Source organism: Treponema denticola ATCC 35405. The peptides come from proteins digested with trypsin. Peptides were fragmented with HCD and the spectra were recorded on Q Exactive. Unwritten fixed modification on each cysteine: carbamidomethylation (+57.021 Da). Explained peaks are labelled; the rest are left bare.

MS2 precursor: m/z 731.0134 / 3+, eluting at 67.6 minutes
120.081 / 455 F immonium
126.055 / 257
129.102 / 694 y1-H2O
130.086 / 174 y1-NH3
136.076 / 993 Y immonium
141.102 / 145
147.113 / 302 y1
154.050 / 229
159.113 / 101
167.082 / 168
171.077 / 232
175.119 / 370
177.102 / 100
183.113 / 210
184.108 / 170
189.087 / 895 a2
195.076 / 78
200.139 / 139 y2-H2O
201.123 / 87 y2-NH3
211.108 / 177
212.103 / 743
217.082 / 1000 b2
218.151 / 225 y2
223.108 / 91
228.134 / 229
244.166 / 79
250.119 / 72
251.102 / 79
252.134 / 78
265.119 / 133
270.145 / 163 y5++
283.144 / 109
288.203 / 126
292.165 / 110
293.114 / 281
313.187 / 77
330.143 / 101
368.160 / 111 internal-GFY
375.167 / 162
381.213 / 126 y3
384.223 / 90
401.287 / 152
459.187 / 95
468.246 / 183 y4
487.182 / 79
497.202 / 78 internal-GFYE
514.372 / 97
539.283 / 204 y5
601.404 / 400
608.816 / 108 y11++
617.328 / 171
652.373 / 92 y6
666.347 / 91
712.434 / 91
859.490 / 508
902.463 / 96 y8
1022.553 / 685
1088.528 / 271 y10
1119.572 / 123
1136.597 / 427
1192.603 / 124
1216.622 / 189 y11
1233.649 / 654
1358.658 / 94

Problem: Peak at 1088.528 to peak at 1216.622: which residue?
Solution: Gap 128.094: lysine (K), residue mass 128.095.

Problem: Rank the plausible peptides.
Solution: SEVGFYEYKGESYIASYAK (high)